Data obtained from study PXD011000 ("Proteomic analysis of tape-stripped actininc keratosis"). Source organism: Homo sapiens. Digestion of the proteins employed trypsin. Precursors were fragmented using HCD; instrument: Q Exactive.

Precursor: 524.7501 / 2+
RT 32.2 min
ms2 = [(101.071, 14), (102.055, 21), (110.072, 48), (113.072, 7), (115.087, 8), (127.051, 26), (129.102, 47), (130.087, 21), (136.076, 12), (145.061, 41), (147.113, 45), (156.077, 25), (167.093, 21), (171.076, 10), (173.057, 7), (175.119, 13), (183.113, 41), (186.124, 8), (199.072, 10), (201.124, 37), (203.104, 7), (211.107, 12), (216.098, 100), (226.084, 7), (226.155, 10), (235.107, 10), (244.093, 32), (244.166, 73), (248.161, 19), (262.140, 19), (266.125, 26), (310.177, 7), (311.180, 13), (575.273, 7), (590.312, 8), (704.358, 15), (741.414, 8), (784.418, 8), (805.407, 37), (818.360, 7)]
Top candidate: [+57.0215]-DATNDQVTK
Conf.: 0.80
Close rivals: D[+57.0215]ATNDQVTK (0.05); another sequence or form (0.15)
Positional isomers that this scan does not fully resolve.
Peaks accounted for (first sequence): 147.113 = y1 | 248.161 = y2 | 590.312 = y5 | 704.358 = y6 | 805.407 = y7 | 173.057 = b1 | 244.093 = b2 | 129.102 = y1-H2O | 130.087 = y1-NH3 | 226.084 = b2-H2O | 145.061 = a1 | 216.098 = a2 | 101.071 = Q immonium